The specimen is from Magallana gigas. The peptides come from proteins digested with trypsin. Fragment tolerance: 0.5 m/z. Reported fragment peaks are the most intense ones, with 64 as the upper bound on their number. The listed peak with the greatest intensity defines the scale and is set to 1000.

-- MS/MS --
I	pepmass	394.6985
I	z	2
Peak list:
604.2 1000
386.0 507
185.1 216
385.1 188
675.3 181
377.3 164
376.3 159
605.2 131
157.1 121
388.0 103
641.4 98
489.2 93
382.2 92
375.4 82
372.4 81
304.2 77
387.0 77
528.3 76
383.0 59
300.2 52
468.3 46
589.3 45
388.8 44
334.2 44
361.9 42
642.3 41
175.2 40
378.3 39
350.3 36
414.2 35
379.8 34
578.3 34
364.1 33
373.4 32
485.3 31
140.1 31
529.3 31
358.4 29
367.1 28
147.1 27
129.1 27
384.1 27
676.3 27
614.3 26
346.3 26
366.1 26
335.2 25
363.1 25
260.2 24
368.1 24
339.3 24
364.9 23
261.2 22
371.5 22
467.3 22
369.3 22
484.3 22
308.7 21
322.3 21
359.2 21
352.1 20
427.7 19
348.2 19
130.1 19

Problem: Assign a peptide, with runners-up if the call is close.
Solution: LADNAER (confidence 0.99)

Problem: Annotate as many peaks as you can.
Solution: 604.2 (y5); 386.0 (precursor-H2O 2+); 185.1 (b2); 675.3 (y6); 605.2 (y5 M+1); 157.1 (a2 or y1-H2O); 489.2 (y4); 375.4 (y3); 304.2 (y2); 300.2 (b3); 468.3 (b5-NH3); 175.2 (y1); 414.2 (b4); 485.3 (b5); 676.3 (y6 M+1); 614.3 (b6); 467.3 (b5-H2O)

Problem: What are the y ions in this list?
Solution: y1, y2, y3, y4, y5 and y6.

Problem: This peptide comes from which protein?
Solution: Ornithine aminotransferase (A0A8W8IR71), residues 370 to 376; the same sequence is also encoded elsewhere (other genes: 3).

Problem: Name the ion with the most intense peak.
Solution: The ion y5 accounts for m/z 604.2: the last 5 residues (DNAER), charge 1+.